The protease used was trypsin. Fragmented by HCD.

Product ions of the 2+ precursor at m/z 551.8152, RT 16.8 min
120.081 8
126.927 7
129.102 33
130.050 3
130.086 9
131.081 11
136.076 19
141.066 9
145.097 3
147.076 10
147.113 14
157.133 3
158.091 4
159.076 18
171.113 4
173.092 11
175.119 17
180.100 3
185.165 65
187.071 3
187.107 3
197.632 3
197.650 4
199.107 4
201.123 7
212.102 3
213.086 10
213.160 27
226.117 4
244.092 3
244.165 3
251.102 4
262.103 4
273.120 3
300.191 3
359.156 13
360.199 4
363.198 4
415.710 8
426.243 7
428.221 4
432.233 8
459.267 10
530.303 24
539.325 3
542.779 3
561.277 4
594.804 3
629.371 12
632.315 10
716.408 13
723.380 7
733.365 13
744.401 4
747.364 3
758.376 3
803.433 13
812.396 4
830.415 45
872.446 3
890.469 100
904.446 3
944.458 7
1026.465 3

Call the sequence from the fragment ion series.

Neutral mass 1101.616 Da (precursor m/z 551.8152, 2+).

y ions, from the C-terminus, starting at water plus a proton (19.018):
y1 175.119: +156.101 = R
y3 360.199: +185.080 = possibly A + N, or G + Q (order not shown)
y4 459.267: +99.068 = V
y5 530.303: +71.036 = A
y6 629.371: +99.068 = V
y7 716.408: +87.037 = S
y8 803.433: +87.025 = S
y9 890.469: +87.036 = S
Interval from the last y ion to the full peptide (MH+): 212.15 = possibly L/I + V (order not shown)

b series, read from the N-terminus, beginning at a proton (1.007):
b2 213.160: +212.153 = possibly L/I + V (order not shown)
b3 300.191: +87.031 = S

So far the sequence reads [212.153 Da]SSSVAV[185.080 Da]R, with masses in place of the unread parts.

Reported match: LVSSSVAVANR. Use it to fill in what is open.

The gap of 212.153 is LV, calculated 212.152.
The gap of 185.080 is AN, calculated 185.080.
The whole peptide comes to 1101.614 Da, against 1101.616 measured.

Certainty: 99%
Fragment annotation: y1 = 175.119, y3 = 360.199, y4 = 459.267, y5 = 530.303, y6 = 629.371, y7 = 716.408, y8 = 803.433, y9 = 890.469, b2 = 213.160, b3 = 300.191, y1-NH3 = 158.091, a2 = 185.165, VA internal = 171.113, VS internal = 187.107, SSS-H2O internal = 244.092, SSS internal = 262.103